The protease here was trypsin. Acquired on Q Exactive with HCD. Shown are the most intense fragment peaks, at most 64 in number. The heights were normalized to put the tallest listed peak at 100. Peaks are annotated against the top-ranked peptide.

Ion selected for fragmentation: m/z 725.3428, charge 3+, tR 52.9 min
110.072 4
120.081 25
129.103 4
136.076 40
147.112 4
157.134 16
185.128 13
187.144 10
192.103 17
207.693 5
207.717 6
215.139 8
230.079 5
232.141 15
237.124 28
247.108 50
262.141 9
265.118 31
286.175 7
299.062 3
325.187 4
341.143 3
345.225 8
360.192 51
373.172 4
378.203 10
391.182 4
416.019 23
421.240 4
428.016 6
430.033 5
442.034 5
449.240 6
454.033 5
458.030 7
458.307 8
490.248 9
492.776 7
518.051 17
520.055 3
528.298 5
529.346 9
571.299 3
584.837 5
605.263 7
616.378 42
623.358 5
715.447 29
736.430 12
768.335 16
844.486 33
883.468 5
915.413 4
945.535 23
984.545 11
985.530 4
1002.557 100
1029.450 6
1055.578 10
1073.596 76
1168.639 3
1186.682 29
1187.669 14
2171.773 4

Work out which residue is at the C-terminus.
K = lysine.

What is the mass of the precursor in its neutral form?
A neutral mass of 2173.007 Da follows from (m/z − 1.00728) × 3.

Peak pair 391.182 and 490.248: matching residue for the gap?
The spacing comes out at 99.066. That corresponds to valine (V), residue mass 99.068.

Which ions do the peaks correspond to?
m/z 147.112: y1
m/z 262.141: y2
m/z 391.182: y3
m/z 490.248: y4
m/z 768.335: y6
m/z 915.413: y7
m/z 1029.450: y8
m/z 185.128: b2
m/z 623.358: b6
m/z 736.430: b7
m/z 883.468: b8
m/z 129.103: y1-H2O
m/z 373.172: y3-H2O
m/z 157.134: a2
m/z 110.072: H immonium
m/z 120.081: F immonium
m/z 136.076: Y immonium

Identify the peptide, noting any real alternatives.
1. ALSHTLLM[Oxidation]FDNFYDVEDK | 99%

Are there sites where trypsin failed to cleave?
Zero missed sites.

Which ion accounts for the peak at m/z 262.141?
Ion y2 is the peak at m/z 262.141: the last 2 residues (DK), charge 1+.

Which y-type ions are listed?
y1, y2, y3, y4, y6, y7 and y8.